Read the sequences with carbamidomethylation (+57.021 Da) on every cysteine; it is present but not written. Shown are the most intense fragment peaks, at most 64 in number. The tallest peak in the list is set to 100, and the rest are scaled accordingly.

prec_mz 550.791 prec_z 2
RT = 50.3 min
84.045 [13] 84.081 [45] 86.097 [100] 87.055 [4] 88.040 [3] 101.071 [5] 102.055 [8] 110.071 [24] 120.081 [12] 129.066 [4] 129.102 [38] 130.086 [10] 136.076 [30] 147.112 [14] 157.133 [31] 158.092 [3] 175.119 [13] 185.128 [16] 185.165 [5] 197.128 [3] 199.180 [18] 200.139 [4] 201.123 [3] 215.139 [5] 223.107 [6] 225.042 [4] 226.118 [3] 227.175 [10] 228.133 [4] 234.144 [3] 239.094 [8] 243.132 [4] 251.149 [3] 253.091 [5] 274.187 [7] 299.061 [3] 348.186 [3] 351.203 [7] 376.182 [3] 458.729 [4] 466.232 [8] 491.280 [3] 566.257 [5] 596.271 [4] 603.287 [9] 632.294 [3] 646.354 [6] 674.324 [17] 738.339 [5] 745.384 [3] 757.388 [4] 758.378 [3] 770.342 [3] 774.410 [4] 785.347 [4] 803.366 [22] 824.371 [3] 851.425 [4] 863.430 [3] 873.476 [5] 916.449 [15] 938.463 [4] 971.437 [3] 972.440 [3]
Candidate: ALIEAHDGFK 99%
Modifications: none; Formula: C50H77N13O15; Monoisotopic mass: 1099.5662 Da; Intensity explained: 70%; Backbone bonds with an ion: 7 of 9; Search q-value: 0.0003; Protein match: SPTA (MEDL_68699, A0A8S3VPR9); Position in protein: 192-201; Taxon: Mytilus edulis; Order not fixed by the main ion series: A1-L2, G8-F9
Assignments: 84.045 Imm-E-H2O, 84.081 Imm-K-NH3, 86.097 Imm-L/I, 88.040 Imm-D, 102.055 Imm-E, 110.071 Imm-H, 120.081 Imm-F, 129.102 y1-H2O, 130.086 y1-NH3, 147.112 y1, 157.133 a2, 185.128 b2, 199.180 internal LI-CO, 215.139 internal IE-CO, 227.175 internal LI, 243.132 internal IE, 253.091 internal HD, 351.203 y3, 458.729 y8++, 466.232 y4, 603.287 y5, 674.324 y6, 803.366 y7, 916.449 y8

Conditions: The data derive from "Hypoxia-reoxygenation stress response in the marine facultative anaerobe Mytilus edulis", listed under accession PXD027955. Sampled organism(s): Mytilus edulis. The sample: material: digestive gland mitochondria; extract: phosphoprotein enrichment; treatment: hypoxia-reoxygenation (10 min anoxia, 15 min reoxygenation). The peptides result from digestion with trypsin. Mass spectrometer: Q Exactive.